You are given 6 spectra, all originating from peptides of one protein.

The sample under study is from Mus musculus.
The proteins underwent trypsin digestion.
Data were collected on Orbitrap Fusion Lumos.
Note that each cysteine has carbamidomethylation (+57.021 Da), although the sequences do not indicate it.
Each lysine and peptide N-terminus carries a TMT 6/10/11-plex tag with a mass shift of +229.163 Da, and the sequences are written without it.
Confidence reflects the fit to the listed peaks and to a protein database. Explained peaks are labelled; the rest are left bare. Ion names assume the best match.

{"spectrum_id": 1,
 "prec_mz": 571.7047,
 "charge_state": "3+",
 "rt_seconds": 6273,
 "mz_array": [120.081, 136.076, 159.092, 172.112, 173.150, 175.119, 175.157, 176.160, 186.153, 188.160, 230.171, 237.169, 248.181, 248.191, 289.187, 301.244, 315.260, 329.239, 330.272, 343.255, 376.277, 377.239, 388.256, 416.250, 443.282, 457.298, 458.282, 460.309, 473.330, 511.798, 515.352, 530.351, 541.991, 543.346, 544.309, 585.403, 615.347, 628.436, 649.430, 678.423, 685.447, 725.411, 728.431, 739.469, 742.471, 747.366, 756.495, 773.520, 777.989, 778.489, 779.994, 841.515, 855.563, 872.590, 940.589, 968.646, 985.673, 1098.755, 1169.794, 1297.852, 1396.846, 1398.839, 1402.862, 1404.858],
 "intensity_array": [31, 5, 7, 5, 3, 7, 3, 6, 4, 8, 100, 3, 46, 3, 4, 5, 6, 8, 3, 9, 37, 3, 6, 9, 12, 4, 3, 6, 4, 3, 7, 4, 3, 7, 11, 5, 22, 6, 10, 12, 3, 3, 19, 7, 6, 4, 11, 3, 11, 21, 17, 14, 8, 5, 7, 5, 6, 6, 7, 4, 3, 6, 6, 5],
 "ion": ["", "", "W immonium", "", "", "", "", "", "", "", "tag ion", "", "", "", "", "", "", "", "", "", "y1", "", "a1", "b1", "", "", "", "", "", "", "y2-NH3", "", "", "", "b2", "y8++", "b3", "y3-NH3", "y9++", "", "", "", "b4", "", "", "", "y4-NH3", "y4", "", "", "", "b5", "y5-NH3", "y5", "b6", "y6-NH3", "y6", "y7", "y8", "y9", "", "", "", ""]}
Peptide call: WQALLVQIRK
Assignment confidence: 99%

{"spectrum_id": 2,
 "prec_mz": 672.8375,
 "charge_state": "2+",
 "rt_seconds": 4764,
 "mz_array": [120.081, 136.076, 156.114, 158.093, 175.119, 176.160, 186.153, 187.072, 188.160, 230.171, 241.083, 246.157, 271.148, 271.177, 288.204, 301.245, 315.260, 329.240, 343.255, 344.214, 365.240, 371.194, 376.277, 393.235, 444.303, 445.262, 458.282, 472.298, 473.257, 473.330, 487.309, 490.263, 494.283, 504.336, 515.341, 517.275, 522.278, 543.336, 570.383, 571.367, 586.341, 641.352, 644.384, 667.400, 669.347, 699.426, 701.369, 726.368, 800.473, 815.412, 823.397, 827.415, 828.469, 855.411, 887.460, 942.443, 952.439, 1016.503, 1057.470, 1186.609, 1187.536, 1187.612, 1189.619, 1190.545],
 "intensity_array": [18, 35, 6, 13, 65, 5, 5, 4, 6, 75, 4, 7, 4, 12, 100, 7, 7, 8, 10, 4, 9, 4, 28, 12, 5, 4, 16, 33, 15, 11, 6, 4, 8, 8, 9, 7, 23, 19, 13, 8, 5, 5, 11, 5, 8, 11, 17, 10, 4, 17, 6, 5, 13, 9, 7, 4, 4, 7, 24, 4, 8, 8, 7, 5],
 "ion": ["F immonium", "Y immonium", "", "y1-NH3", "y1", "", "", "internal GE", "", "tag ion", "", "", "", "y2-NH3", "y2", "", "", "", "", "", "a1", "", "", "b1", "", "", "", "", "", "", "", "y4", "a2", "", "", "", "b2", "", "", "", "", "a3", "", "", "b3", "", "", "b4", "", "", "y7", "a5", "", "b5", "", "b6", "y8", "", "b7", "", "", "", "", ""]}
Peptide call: YEFGESDLR
Assignment confidence: 99%
Further peaks fit a co-eluting peptide: VELQELNDR (2+, m/z 672.87): b2 458.282, y4 517.275, b3 571.367, b4 699.426, b5 828.469, y7 887.460, y8 1016.503

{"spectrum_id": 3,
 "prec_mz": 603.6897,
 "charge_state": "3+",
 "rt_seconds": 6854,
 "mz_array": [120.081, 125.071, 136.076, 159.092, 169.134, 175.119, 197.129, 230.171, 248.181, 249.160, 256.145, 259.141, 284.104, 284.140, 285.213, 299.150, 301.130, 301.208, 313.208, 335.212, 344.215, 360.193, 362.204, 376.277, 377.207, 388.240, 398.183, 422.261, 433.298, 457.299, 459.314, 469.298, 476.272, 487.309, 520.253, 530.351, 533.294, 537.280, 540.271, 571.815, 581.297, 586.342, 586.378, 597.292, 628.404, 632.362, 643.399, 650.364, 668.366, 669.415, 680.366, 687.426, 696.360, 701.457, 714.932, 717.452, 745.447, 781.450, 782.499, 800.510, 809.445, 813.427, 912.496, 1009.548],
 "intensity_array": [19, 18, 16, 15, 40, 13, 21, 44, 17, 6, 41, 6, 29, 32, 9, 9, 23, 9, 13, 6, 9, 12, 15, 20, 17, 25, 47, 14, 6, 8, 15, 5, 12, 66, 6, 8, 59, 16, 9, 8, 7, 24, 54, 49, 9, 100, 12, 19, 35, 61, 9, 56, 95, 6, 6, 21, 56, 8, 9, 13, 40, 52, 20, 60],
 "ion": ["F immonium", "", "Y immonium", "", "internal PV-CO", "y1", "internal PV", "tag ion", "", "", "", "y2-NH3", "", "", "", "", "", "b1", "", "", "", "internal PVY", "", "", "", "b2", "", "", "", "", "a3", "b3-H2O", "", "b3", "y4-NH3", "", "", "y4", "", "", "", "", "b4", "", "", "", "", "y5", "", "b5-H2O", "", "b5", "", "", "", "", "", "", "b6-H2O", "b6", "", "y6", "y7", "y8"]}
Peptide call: ASVVTLPVYLNFTR
Assignment confidence: 99%

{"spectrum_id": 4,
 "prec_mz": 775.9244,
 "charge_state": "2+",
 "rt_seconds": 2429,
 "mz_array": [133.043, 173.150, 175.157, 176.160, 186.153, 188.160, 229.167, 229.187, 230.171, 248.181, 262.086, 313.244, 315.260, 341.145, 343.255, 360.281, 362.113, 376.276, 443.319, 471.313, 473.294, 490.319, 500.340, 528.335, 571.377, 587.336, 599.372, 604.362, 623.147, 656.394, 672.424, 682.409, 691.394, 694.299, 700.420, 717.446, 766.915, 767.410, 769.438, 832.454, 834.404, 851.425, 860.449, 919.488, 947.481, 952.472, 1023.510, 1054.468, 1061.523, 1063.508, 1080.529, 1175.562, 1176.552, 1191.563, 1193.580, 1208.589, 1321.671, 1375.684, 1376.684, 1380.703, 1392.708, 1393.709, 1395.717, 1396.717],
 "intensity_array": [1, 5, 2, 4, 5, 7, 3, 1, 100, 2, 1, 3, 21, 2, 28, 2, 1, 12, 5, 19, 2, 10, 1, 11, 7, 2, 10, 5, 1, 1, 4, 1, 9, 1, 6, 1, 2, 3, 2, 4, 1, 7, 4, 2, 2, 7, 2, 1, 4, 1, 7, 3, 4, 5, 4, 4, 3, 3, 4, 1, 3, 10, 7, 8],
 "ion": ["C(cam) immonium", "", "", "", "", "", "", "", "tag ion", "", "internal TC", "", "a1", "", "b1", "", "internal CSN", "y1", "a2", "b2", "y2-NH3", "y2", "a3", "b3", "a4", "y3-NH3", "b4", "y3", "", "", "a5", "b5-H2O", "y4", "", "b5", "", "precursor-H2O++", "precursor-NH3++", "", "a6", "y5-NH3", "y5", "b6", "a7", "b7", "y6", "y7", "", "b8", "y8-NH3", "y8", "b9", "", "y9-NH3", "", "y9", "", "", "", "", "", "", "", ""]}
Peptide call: LQGATCSNNK
Assignment confidence: 99%

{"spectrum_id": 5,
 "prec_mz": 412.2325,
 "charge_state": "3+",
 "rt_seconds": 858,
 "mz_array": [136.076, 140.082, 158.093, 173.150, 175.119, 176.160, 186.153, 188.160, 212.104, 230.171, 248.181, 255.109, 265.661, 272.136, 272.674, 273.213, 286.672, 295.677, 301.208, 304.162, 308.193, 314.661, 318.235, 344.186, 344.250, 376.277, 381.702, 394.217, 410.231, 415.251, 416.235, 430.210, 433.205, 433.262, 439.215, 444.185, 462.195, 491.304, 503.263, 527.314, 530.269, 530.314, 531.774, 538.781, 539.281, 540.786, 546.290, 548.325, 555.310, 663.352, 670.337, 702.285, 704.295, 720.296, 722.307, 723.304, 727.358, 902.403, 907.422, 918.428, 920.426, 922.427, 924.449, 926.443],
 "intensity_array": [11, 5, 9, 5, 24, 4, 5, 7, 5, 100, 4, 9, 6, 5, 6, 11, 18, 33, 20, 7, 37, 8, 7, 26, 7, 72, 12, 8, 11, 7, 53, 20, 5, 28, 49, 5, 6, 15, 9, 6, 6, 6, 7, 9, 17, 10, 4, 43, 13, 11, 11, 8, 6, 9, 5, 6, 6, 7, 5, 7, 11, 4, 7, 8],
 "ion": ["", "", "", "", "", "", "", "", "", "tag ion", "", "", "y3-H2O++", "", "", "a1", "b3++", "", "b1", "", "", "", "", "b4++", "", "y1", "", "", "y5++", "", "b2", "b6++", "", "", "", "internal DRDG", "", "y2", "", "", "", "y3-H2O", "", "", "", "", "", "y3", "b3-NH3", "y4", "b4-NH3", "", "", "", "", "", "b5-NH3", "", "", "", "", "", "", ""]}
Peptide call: ADRDGDK
Assignment confidence: 99%

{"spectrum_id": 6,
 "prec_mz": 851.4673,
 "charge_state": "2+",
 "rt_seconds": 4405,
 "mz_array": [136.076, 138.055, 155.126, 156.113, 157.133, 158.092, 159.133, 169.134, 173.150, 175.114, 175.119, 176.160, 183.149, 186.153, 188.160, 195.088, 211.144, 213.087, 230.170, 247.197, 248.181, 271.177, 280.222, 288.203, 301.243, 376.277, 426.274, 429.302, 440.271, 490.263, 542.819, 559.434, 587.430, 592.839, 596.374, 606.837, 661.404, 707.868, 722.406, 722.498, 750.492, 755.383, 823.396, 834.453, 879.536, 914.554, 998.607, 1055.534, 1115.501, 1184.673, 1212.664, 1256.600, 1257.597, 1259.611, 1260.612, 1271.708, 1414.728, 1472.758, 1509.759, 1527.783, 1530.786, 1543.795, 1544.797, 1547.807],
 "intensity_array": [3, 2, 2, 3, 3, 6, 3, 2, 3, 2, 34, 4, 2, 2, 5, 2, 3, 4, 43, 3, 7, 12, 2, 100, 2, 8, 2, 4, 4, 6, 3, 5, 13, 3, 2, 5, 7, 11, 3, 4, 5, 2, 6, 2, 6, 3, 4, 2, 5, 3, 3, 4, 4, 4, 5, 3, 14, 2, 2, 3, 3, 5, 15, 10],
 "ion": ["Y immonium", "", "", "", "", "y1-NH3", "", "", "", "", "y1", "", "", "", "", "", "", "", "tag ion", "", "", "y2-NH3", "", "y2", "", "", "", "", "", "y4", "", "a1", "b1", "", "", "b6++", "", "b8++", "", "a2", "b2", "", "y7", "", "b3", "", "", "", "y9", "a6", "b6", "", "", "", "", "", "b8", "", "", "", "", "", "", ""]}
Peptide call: KYEFGESDLR
Assignment confidence: 99%

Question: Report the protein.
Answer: Cytoplasmic dynein 1 heavy chain 1 (Dync1h1, Q9JHU4).